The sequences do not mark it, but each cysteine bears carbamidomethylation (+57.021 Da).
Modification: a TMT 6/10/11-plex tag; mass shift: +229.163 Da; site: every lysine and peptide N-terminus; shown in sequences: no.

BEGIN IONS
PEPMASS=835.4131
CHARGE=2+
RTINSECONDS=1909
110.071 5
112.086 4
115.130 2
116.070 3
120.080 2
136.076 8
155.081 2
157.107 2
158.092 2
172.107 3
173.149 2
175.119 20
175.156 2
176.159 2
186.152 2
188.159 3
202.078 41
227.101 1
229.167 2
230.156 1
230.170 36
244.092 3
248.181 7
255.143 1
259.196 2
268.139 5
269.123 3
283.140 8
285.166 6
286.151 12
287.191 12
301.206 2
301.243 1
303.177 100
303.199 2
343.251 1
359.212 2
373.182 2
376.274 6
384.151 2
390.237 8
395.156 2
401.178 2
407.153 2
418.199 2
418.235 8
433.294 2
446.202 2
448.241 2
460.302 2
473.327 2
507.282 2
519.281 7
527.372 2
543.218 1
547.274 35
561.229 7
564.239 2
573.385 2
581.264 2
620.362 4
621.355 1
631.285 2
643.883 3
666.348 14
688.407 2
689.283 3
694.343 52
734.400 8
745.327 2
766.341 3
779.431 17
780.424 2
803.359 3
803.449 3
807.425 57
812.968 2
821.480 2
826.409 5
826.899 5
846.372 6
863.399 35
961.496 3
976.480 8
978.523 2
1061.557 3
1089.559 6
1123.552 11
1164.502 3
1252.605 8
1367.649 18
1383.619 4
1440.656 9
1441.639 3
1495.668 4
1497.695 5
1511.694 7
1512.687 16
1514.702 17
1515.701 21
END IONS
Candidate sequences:
1) GMEFLPGQYDQR, 99%
Chemical formula: C71[13C]4H113N18[15N]O22S
Error: -1.0 ppm
Bond coverage: 11 of 11
Observed mass: 1668.812 Da
Peptide ends: one end was not made by the enzyme
Residues whose order the peaks leave open: none
Peak identities:
y2	303.177
b5	807.425
b4	694.343
tag ion	230.170
b3	547.274
y7	863.399
y1	175.119
b10	1367.649
a5	779.431
a4	666.348
b1	287.191
y2-17	286.151
y9	1123.552
y8	976.480
a2	390.237
internal PGQ	283.140
b2	418.235
immonium Y	136.076
internal PGQYD	561.229
a3	519.281
b8	1089.559
y7-17	846.372
y2-18	285.166
parent-18^2	826.409
parent-17^2	826.899
immonium R-17	112.086
internal DQ	244.092
b7	961.496
a8	1061.557
y6	766.341
internal PGQYDQ	689.283
internal PGQY	446.202
y3-17	401.178
immonium F	120.080
y4-17	564.239
internal PG	155.081
y3	418.199
y1-18	157.107
internal QYD	407.153
y4	581.264
a1	259.196
y1-17	158.092

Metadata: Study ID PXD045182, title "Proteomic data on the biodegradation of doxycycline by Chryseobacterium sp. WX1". The origin of the sample is Chryseobacterium sp. P567. Experimental condition: strain: WX1; material: cells; time: 24 h; medium: doxycycline degradation medium. Proteolytic enzyme: trypsin. Mass spectrometer: Orbitrap Exploris 480. Fragmentation method: HCD.